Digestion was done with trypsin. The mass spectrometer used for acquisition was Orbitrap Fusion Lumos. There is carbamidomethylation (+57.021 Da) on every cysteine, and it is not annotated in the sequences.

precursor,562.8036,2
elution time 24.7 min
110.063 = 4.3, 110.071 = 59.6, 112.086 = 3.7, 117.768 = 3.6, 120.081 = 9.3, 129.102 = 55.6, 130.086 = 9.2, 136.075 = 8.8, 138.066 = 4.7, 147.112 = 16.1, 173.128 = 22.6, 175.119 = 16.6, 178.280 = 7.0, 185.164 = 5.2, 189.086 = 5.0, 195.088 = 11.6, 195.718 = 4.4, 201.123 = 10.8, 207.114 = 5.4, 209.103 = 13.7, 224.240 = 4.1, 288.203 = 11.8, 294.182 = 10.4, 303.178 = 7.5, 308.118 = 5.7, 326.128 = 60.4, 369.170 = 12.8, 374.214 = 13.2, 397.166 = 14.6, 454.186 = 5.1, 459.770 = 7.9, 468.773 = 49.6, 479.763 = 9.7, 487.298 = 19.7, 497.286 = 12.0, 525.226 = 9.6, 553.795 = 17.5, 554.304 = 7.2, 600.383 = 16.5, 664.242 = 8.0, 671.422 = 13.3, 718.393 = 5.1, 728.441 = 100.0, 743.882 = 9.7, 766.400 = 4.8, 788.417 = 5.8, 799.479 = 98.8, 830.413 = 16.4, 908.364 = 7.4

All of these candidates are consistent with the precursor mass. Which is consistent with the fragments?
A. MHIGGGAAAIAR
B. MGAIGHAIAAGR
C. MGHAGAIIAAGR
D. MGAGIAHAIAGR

Choose C, MGHAGAIIAAGR.

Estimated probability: 99%
Annotated peaks: {"110.071": "immonium H", "112.086": "immonium R-NH3", "175.119": "y1+", "195.088": "int GH", "209.103": "int HA", "303.178": "y3+", "308.118": "b3-H2O+", "326.128": "b3+", "369.170": "a4+", "374.214": "y4+", "397.166": "b4+", "454.186": "b5+", "468.773": "y10++", "487.298": "y5+", "497.286": "y11++", "525.226": "b6+", "553.795": "prec-H2O++", "600.383": "y6+", "671.422": "y7+", "728.441": "y8+", "799.479": "y9+"}